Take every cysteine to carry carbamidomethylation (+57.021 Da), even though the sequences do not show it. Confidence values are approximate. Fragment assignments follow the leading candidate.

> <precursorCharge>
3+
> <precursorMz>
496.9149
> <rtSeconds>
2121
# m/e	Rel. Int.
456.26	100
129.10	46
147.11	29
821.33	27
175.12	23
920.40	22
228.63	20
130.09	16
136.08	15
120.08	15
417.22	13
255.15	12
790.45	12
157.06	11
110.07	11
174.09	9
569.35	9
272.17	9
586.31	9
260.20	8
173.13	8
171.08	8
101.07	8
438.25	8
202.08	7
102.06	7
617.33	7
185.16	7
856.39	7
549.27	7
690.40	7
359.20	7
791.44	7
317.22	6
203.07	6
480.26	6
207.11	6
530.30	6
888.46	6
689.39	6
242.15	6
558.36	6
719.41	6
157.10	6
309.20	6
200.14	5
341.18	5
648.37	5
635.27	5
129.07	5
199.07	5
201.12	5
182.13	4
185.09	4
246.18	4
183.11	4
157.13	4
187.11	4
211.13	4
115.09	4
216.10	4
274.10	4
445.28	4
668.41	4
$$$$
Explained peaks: y1 +R 175.12, y2 +P 272.17, y3 +S 359.20, y4 +P 456.26, y4++ 228.63, y5 +L 569.35, y6 +V 668.41, b2 +KA 200.14, b5 +QM(ox)C 635.27, b7 +AD 821.33, b8 +V 920.40, y2-NH3 255.15, y4-H2O 438.25, b2-H2O 182.13, b2-NH3 183.11, Q immonium 101.07
Likeliest peptide: KAQM(ox)CADVLPSPR
Confidence: confident, 99%
Chemical formula: C61H105N19O20S2
Theoretical neutral mass: 1487.7225 Da
Precursor mass error: +0.3 ppm
Bond coverage: 8 of 12
Taxon: Mus musculus
Order not fixed by the main ion series: K1-A2, Q3-C5, A6-D7

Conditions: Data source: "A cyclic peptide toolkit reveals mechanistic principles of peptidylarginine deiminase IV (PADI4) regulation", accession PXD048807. Biological source: Mus musculus. Digestion protease: trypsin. Instrument used: Q Exactive. Fragmentation used: HCD.